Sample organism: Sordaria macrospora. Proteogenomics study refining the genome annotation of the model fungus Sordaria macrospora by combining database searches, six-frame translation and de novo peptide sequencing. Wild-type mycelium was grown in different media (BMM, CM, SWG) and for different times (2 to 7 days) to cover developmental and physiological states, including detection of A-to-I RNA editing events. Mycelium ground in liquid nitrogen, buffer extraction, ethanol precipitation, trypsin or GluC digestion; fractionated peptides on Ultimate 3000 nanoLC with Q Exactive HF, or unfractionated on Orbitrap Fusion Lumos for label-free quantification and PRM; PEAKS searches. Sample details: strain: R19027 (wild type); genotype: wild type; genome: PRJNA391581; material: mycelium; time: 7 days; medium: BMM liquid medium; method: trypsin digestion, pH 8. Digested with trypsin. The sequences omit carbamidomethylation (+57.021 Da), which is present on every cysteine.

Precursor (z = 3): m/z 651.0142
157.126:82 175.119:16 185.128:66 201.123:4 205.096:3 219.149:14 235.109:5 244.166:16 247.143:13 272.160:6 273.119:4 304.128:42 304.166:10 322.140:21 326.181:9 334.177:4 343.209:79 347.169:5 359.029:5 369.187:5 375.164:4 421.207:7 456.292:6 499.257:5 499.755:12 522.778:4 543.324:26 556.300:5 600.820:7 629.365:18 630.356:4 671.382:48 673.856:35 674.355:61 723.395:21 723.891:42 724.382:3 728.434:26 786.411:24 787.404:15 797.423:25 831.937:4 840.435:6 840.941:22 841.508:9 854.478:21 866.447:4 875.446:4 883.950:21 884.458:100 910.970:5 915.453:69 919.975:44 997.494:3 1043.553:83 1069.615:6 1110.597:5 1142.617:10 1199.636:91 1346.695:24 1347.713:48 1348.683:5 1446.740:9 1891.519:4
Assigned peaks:
175.119: y1 +R
343.209: y3 +PA
456.292: y4 +I
543.324: y5 +S
671.382: y6 +Q
786.411: y7 +D
915.453: y8 +E
1043.553: y9 +K
1142.617: y10 +V
1199.636: y11 +G
1346.695: y12 +F
673.856: y12^2+
723.395: y13^2+ +V
840.435: y15^2+ +SF
883.950: y16^2+ +S
185.128: b2 +LA
272.160: b3 +S
326.181: y3-NH3
875.446: y16-NH3^2+
910.970: y17-NH3^2+
244.166: a3
201.123: int. SI
205.096: int. FG
219.149: int. FV-CO
235.109: int. SF
247.143: int. FV
304.128: int. SSF-H2O
304.166: int. VFG
322.140: int. SSF
334.177: int. SFV
421.207: int. SSFV
Leading candidate: LASSFVFGVKEDQSIPAR
Chance of being right: 0.99
Alternatives: none
Bond coverage: 14 of 17 | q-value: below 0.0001 | From protein: Amine oxidase domain-containing protein (SMACR_02507, A0A8S8ZV60) | Protein positions: 495-512 | Precursor neutral mass: 1950.021 Da
Probably mixed in: RPDKSNAIDLLVSGQLPK, charge 3, m/z 651.03; its peaks: b3 369.187, y6 629.365, y7 728.434, y8 841.508, b10 1110.597